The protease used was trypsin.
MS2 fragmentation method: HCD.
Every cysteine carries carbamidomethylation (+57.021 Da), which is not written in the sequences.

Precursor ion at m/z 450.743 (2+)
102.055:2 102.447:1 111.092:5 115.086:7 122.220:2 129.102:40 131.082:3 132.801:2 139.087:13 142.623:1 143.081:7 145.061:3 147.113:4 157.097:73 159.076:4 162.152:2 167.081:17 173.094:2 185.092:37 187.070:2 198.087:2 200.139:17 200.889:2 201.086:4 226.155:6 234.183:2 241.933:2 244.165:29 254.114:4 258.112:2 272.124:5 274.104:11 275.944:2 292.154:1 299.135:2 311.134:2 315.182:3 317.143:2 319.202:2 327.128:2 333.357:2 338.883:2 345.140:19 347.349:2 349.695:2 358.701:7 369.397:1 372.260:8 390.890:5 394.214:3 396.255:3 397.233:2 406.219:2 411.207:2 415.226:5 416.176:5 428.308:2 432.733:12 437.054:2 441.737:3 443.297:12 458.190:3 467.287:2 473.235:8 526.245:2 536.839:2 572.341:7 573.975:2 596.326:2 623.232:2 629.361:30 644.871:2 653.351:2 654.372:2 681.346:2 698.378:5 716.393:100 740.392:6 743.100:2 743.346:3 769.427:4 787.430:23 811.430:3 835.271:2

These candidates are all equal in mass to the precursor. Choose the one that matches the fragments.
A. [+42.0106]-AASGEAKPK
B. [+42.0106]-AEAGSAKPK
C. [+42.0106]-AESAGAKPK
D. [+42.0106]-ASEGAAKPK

Answer A: [+42.0106]-AASGEAKPK. How many b and y ions does each candidate match? 13 for A, 7 for B, 7 for C and 8 for D.

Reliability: 99%
Peak labels:
Imm-E	102.055
y1-H2O	129.102
internal AS-CO	131.082
internal SG	145.061
y1	147.113
a2	157.097
internal AS	159.076
b2-H2O	167.081
b2	185.092
internal GE	187.070
internal AK	200.139
internal EA	201.086
y2-H2O	226.155
y2	244.165
b3-H2O	254.114
b3	272.124
internal SGE	274.104
b4-H2O	311.134
y6^2	315.182
internal ASGE	345.140
y7-H2O^2	349.695
y7^2	358.701
y3	372.260
prec-H2O^2	441.737
y4	443.297
b5	458.190
y5	572.341
y6	629.361
y7-H2O	698.378
y7	716.393
y8	787.430